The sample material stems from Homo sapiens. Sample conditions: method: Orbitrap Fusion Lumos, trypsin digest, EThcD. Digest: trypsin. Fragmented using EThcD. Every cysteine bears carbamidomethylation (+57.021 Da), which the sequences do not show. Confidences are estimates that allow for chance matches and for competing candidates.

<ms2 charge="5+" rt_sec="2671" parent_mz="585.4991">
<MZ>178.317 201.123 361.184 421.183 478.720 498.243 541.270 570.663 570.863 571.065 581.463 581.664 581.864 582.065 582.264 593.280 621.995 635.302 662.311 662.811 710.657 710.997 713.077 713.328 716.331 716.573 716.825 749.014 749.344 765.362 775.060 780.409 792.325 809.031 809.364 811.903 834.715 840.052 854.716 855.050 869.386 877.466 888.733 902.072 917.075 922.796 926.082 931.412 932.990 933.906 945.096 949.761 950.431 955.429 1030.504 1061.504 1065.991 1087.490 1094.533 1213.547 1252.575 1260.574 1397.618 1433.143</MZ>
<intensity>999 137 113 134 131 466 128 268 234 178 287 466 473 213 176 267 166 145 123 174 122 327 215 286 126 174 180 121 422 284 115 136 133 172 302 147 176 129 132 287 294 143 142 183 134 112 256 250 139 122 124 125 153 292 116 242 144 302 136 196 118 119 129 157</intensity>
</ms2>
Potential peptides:
1. LTCTLSSGHSSYIIAWHQQQPGKAPR [possible, 60%]
Neutral mass: 2922.459 Da
Fragment ions:
ion	m/z
z16+++	621.995
c10+	1061.504
c18++	1030.504
c19++	1094.533
c25+++	922.796